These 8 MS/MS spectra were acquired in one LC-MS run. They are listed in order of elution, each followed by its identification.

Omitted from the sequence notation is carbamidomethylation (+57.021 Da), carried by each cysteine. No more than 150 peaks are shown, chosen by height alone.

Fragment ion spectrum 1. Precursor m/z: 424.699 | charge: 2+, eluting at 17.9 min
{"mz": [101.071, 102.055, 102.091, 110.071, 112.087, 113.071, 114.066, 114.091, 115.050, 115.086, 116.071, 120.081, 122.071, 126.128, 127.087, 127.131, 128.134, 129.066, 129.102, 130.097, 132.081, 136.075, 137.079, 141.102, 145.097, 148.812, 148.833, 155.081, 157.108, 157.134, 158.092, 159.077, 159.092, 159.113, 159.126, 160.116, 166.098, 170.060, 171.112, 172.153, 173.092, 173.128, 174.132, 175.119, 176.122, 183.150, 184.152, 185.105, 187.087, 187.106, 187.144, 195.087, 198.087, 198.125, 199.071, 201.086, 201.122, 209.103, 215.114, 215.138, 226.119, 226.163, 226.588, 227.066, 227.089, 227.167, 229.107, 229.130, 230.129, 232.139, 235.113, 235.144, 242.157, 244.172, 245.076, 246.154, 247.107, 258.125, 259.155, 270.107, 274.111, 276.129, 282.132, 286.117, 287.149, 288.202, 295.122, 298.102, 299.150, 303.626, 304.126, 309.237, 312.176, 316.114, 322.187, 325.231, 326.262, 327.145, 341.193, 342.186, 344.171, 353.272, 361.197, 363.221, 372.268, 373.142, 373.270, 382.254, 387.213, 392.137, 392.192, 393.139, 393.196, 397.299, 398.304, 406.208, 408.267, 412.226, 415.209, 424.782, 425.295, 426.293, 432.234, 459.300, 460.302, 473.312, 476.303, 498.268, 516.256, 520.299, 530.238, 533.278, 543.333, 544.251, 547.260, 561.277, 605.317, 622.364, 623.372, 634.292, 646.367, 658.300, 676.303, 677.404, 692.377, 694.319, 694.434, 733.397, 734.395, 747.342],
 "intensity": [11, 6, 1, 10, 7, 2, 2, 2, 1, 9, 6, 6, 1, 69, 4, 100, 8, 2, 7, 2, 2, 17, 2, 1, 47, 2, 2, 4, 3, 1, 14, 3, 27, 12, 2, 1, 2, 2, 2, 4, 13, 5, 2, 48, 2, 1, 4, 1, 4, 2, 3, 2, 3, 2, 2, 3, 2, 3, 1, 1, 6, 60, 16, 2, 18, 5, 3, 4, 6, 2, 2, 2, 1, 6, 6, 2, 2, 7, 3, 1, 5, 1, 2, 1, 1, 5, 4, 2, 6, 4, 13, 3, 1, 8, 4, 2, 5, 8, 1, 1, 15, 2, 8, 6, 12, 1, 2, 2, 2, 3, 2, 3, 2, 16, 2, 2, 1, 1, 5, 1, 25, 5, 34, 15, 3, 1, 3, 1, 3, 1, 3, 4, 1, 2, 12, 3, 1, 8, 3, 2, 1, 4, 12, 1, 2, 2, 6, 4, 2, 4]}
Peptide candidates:
1. TAEDAWR | very likely, 95%
Interpreted peaks: y1 at 175.119, y2 at 361.197, y3 at 432.234, y4 at 547.260, y5 at 676.303, y6 at 747.342, b2 at 173.092, y1-H2O at 157.108, y1-NH3 at 158.092, y2-NH3 at 344.171, y3-NH3 at 415.209, y4-NH3 at 530.238, b2-H2O at 155.081, a2 at 145.097, AED-H2O internal at 298.102, AED internal at 316.114, E immonium at 102.055, R-NH3 immonium at 112.087, W immonium at 159.092, y1 isotope at 176.122

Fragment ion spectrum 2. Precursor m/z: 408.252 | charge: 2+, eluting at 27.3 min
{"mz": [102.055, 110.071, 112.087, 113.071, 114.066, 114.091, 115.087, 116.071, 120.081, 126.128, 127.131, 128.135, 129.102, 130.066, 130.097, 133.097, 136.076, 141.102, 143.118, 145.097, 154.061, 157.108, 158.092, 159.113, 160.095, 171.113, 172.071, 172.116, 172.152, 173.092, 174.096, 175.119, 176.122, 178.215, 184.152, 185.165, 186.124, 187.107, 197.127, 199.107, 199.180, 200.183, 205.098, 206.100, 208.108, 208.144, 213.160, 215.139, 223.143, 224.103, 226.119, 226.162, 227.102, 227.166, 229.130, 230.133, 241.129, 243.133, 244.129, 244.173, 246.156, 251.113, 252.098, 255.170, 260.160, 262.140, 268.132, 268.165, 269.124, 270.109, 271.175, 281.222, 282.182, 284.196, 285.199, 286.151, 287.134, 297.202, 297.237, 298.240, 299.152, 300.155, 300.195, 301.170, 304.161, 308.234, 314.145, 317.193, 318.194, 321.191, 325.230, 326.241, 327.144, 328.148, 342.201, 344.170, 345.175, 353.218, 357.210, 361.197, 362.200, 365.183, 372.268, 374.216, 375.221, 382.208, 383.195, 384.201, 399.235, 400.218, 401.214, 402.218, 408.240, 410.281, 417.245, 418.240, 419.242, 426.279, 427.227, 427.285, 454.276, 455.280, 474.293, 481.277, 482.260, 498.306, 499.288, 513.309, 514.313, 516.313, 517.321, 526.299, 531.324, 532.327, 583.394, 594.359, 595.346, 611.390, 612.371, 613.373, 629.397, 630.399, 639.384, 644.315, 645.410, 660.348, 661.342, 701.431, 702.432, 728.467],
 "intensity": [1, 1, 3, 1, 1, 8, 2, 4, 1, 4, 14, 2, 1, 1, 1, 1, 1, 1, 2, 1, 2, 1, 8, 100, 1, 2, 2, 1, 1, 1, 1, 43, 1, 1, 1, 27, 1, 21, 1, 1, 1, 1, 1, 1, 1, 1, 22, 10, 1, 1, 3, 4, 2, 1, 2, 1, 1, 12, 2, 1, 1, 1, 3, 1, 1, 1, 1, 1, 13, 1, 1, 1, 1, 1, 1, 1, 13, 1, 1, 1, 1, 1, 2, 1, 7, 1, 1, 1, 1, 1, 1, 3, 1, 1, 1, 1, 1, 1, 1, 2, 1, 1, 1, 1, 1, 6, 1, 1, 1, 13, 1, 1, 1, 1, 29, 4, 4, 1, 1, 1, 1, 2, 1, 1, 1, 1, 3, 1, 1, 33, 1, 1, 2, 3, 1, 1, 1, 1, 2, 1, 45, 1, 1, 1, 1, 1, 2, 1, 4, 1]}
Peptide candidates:
1. SVLVLER | very likely, 85%
2. another sequence or form | long shot, 15%
Interpreted peaks: y1 at 175.119, y2 at 304.161, y3 at 417.245, y4 at 516.313, y5 at 629.397, y6 at 728.467, b2 at 187.107, b3 at 300.195, y1-H2O at 157.108, y1-NH3 at 158.092, y2-H2O at 286.151, y2-NH3 at 287.134, y3-H2O at 399.235, y3-NH3 at 400.218, y4-H2O at 498.306, y4-NH3 at 499.288, y5-H2O at 611.390, y5-NH3 at 612.371, b3-H2O at 282.182, a2 at 159.113, VL-CO internal at 185.165, VL internal at 213.160, LE-CO internal at 215.139, LE internal at 243.133, LVL internal at 326.241, VLE internal at 342.201, E immonium at 102.055, R-NH3 immonium at 112.087, y1 isotope at 176.122, y4 isotope at 517.321, y5-NH3 isotope at 613.373, y5 isotope at 630.399

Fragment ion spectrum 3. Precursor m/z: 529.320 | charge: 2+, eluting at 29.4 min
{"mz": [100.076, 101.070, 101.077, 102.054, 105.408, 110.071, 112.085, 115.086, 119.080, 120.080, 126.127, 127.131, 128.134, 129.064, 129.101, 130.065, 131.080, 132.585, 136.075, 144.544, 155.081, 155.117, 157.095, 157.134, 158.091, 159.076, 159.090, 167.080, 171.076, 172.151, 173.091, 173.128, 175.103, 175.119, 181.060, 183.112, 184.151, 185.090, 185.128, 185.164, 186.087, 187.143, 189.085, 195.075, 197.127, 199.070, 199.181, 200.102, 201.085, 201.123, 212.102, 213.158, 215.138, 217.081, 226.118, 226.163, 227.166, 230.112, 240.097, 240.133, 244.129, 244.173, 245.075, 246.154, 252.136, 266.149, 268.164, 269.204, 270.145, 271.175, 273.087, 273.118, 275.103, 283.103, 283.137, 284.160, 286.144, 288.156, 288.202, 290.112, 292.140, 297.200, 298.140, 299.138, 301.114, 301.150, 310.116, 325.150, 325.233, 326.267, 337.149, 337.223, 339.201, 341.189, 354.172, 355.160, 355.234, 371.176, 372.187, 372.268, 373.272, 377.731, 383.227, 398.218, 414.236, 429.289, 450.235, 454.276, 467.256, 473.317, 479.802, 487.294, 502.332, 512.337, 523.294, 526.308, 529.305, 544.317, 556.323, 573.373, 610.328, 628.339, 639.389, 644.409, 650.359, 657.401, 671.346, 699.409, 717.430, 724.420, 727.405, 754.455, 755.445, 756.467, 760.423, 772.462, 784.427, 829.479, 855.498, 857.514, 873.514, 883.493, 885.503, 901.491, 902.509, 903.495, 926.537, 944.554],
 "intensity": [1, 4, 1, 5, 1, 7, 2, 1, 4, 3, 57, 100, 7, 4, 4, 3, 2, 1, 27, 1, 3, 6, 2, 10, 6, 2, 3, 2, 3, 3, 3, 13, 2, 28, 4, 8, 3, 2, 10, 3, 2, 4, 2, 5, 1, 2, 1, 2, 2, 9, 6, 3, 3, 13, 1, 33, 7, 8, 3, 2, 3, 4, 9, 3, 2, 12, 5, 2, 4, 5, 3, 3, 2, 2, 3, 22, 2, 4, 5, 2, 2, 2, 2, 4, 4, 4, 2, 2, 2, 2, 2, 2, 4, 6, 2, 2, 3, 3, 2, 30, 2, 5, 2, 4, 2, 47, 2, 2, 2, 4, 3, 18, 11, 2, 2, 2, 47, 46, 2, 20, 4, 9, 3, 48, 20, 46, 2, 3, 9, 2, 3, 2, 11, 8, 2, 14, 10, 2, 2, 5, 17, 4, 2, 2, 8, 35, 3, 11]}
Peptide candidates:
1. LATQAATLLR | near certain, 98%
Interpreted peaks: y1 at 175.119, y2 at 288.202, y4 at 502.332, y5 at 573.373, y6 at 644.409, y7 at 772.462, y8 at 873.514, y9 at 944.554, b2 at 185.128, b4 at 414.236, y1-NH3 at 158.091, y2-NH3 at 271.175, y7-H2O at 754.455, y7-NH3 at 755.445, y7-H2O++ at 377.731, y8-H2O at 855.498, y9-H2O at 926.537, b3-H2O at 268.164, b5-H2O at 467.256, a2 at 157.134, AAT-H2O internal at 226.118, AAT internal at 244.129, ATQ internal at 301.150, ATQA internal at 372.187, Q immonium at 101.070, R-NH3 immonium at 112.085

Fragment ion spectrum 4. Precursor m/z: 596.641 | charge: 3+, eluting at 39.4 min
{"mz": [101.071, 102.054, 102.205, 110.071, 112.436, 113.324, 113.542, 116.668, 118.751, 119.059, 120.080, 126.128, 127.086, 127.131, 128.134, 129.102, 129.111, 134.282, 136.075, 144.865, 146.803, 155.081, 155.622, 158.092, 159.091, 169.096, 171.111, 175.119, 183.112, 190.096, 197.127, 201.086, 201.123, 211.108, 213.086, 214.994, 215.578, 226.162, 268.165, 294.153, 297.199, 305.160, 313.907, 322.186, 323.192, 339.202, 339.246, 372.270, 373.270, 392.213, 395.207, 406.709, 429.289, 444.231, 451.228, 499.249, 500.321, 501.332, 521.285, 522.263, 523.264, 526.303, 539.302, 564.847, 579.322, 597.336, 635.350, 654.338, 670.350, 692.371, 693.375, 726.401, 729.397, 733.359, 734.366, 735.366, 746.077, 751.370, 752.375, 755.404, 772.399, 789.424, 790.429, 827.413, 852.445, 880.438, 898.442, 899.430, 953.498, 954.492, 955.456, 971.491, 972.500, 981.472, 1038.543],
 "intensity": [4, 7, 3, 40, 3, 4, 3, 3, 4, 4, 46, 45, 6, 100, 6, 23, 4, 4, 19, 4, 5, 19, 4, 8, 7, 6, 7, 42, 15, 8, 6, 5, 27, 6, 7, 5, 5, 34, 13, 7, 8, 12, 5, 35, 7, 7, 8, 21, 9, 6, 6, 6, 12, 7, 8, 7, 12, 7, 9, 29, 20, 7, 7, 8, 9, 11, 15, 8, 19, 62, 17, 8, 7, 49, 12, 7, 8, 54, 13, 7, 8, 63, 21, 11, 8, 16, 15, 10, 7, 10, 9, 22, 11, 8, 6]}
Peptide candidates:
1. EVGPRPDFTPGLAEFR | near certain, 99%
Interpreted peaks: y1 at 175.119, y2 at 322.186, y3 at 451.228, y4 at 522.263, y5 at 635.350, y6 at 692.371, y7 at 789.424, b7 at 751.370, b8 at 898.442, y1-NH3 at 158.092, y2-NH3 at 305.160, y7-NH3 at 772.399, b2-H2O at 211.108, b5-H2O at 521.285, b7-H2O at 733.359, b8-H2O at 880.438, b9-H2O at 981.472, a1 at 102.054, a2 at 201.123, GP-CO internal at 127.086, GP internal at 155.081, GL internal at 171.111, AE internal at 201.086, PD internal at 213.086, PGL internal at 268.165, PGLA internal at 339.202, F immonium at 120.080, y2 isotope at 323.192, y4 isotope at 523.264, y6 isotope at 693.375, b7-H2O isotope at 734.366, b7-H2O 2nd isotope at 735.366, b7 isotope at 752.375, y7 isotope at 790.429

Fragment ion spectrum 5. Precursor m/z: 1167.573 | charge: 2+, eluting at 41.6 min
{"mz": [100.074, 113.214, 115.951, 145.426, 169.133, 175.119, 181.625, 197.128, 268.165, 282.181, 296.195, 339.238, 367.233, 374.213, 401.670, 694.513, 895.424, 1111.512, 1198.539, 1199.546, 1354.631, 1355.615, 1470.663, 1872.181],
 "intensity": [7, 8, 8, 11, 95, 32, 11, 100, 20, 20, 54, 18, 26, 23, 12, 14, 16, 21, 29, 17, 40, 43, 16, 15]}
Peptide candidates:
1. IAPVVAQWDGVSSETYQEAQR | very likely, 90%
Interpreted peaks: y1 at 175.119, y3 at 374.213, y7 at 895.424, y9 at 1111.512, y10 at 1198.539, y12 at 1354.631, b3 at 282.181, APV internal at 268.165, PVV internal at 296.195, APVV internal at 367.233, y10 isotope at 1199.546

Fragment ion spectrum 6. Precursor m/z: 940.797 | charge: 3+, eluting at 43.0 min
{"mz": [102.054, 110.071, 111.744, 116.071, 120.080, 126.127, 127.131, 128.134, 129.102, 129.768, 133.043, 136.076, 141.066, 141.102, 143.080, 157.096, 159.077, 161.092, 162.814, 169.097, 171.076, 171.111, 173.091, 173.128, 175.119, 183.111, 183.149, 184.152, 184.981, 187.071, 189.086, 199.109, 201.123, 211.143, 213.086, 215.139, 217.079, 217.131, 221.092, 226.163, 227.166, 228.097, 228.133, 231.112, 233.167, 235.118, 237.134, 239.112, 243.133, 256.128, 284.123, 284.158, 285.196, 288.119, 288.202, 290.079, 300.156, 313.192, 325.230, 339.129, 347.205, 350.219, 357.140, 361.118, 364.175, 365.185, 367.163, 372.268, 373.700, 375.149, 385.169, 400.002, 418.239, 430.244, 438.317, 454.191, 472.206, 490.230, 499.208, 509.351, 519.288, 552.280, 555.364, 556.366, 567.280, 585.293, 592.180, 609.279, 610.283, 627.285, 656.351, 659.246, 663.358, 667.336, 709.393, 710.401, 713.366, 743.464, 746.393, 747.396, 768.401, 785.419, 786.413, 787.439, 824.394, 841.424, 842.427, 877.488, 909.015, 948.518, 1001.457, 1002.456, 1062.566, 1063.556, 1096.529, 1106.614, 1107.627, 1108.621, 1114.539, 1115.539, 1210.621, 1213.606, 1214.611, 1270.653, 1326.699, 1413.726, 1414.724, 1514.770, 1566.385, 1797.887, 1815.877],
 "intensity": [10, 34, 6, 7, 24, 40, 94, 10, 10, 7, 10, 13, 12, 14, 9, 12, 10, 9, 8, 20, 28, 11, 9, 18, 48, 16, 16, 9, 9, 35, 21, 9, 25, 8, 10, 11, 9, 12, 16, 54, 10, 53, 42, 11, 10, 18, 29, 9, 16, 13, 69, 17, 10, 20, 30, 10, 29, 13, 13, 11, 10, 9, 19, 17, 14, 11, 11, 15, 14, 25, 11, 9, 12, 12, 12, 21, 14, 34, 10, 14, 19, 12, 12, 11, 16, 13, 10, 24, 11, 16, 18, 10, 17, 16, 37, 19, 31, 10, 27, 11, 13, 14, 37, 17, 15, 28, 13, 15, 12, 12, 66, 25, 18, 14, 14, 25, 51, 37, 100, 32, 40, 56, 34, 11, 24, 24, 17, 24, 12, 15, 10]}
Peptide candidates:
1. STGELFTVTSPADTSLVLCQGHTATAR | near certain, 99%
Interpreted peaks: y1 at 175.119, y3 at 347.205, y4 at 418.239, y5 at 519.288, y6 at 656.351, y7 at 713.366, y8 at 841.424, y9 at 1001.457, y10 at 1114.539, y11 at 1213.606, y12 at 1326.699, y13 at 1413.726, y14 at 1514.770, y17 at 1797.887, b2 at 189.086, b4 at 375.149, y8-NH3 at 824.394, y10-H2O at 1096.529, b2-H2O at 171.076, b3-H2O at 228.097, b4-H2O at 357.140, a2 at 161.092, SPA internal at 256.128, PAD internal at 284.123, TGE internal at 288.119, GEL internal at 300.156, PADT internal at 385.169, PADTS internal at 472.206, E immonium at 102.054, H immonium at 110.071, F immonium at 120.080, C(cam) immonium at 133.043, y8 isotope at 842.427, y9 isotope at 1002.456, y10 isotope at 1115.539, y11 isotope at 1214.611, y13 isotope at 1414.724

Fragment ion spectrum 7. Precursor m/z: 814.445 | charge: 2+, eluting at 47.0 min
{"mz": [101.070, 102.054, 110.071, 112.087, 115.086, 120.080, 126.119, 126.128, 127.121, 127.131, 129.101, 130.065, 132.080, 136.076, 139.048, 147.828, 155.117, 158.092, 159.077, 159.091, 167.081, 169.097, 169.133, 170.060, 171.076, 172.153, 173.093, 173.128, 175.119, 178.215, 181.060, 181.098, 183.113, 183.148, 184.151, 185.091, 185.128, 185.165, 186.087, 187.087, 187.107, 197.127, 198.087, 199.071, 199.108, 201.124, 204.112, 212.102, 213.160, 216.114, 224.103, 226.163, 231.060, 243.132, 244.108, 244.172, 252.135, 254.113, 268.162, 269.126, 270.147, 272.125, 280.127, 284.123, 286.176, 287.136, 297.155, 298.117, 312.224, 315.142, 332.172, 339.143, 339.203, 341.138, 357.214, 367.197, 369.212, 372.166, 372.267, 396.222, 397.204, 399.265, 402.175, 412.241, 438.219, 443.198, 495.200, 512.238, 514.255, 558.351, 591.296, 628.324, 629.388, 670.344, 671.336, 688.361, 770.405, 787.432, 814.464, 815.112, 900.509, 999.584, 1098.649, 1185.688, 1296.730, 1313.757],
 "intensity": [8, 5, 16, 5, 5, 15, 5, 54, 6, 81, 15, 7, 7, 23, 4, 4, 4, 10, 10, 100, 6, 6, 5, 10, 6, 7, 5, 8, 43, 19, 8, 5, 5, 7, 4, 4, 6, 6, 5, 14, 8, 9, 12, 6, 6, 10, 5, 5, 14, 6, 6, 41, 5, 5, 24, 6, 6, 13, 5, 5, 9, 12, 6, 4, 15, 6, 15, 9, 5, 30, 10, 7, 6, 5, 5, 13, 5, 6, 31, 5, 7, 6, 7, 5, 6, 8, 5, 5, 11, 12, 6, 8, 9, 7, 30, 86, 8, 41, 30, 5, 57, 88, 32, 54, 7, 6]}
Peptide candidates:
1. AGWQSVVLVPSSLER | near certain, 99%
Interpreted peaks: y1 at 175.119, y6 at 688.361, y7 at 787.432, y8 at 900.509, y9 at 999.584, y10 at 1098.649, y11 at 1185.688, y12 at 1313.757, b3 at 315.142, b4 at 443.198, y1-NH3 at 158.092, y2-NH3 at 287.136, y6-H2O at 670.344, y6-NH3 at 671.336, y7-NH3 at 770.405, y12-NH3 at 1296.730, a2 at 101.070, PS-H2O internal at 167.081, SV-H2O internal at 169.097, VP-CO internal at 169.133, SL-CO internal at 173.128, SL-H2O internal at 183.113, PS internal at 185.091, VL-CO internal at 185.165, SV internal at 187.107, VP internal at 197.127, SL internal at 201.124, VL internal at 213.160, GW-CO internal at 216.114, LE internal at 243.132, GW internal at 244.108, PSS-H2O internal at 254.113, PSS internal at 272.125, SVV internal at 286.176, GWQ internal at 372.166, WQS internal at 402.175, E immonium at 102.054, R-NH3 immonium at 112.087, W immonium at 159.091

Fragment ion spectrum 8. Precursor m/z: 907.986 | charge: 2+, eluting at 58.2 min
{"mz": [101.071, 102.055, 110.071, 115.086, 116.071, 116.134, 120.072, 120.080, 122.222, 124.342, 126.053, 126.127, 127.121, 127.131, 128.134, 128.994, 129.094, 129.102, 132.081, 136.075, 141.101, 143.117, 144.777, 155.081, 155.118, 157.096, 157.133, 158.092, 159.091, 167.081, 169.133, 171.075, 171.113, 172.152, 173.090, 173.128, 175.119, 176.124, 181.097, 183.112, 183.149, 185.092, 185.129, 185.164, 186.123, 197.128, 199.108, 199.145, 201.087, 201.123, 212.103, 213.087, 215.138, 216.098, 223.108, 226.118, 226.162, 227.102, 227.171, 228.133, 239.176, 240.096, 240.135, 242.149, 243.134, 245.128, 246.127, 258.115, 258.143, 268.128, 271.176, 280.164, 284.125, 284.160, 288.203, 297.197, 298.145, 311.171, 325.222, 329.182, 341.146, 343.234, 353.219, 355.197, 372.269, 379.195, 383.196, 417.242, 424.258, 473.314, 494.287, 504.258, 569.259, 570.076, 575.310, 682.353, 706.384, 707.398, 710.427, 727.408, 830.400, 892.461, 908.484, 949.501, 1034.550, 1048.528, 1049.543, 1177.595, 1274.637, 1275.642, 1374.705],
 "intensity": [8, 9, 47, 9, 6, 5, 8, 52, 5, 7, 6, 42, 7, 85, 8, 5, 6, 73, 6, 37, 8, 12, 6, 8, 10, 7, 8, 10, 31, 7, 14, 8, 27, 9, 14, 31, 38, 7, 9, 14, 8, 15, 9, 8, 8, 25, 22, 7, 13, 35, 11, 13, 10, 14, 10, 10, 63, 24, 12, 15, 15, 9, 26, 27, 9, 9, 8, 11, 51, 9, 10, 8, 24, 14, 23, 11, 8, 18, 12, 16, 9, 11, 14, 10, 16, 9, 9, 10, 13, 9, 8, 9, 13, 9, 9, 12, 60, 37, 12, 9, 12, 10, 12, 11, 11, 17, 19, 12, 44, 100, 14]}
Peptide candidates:
1. SLGLAVPEGVADAFAELR | very likely, 95%
Interpreted peaks: y1 at 175.119, y2 at 288.203, y3 at 417.242, y6 at 706.384, y8 at 892.461, y10 at 1048.528, y11 at 1177.595, y12 at 1274.637, b2 at 201.123, b3 at 258.143, y1-NH3 at 158.092, y2-NH3 at 271.176, b2-H2O at 183.112, b3-H2O at 240.135, b4-H2O at 353.219, b5-H2O at 424.258, a2 at 173.128, GVA internal at 228.133, GLA internal at 242.149, PEG internal at 284.125, PEGVAD internal at 569.259, E immonium at 102.055, F immonium at 120.080, y1 isotope at 176.124

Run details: The sample originates from Actinosynnema pretiosum. The sample: strain: ATCC 31280; material: mycelium cell lysate; genotype: wild type; extract: photoaffinity probe pull-down, streptavidin enrichment; tmt mix: dead-YNE control probe (126) and QG-YNE AP-3 probe (127). The sample was digested using trypsin. The instrument in this experiment was Orbitrap Fusion Lumos; ions were fragmented by HCD.